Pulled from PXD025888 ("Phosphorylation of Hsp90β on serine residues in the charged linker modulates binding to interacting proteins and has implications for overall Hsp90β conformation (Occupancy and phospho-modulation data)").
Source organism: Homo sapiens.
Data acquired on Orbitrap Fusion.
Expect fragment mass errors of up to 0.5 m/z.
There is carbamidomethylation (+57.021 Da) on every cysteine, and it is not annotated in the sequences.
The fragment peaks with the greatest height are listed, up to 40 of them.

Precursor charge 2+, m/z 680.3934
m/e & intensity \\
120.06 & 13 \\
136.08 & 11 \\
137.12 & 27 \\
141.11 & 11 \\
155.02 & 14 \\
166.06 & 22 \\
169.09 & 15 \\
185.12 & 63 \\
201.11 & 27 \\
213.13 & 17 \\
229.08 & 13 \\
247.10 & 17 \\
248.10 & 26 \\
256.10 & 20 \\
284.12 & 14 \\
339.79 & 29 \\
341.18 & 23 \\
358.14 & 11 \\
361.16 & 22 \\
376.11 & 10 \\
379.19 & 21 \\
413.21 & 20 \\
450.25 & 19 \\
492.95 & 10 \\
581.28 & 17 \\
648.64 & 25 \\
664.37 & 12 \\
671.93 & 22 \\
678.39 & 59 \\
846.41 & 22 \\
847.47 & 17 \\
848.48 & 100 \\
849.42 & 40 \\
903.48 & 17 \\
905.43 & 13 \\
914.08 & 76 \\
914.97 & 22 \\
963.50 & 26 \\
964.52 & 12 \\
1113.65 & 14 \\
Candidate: VM(+15.99)EK(+8.01)PSPLLVGR(+10.01) (99%)
Calculated monoisotopic mass: 1358.7711 Da
Intensity explained: 40%
Bond coverage: 6 of 11
Observed mass: 1358.772 Da
Stretches of unproven order: V1-M2, P5-S6, P7-L9, V10-G11
Identified fragments: y8 at 848.48; y1 at 185.12; b6-H2O at 678.39; y8 isotope at 849.42; y3 at 341.18; a5 at 581.28; b2 at 247.10; y10 at 1113.65; b2-H2O at 229.08; y6 at 664.37; b3-H2O at 358.14; y9(2+) at 492.95; b3 at 376.11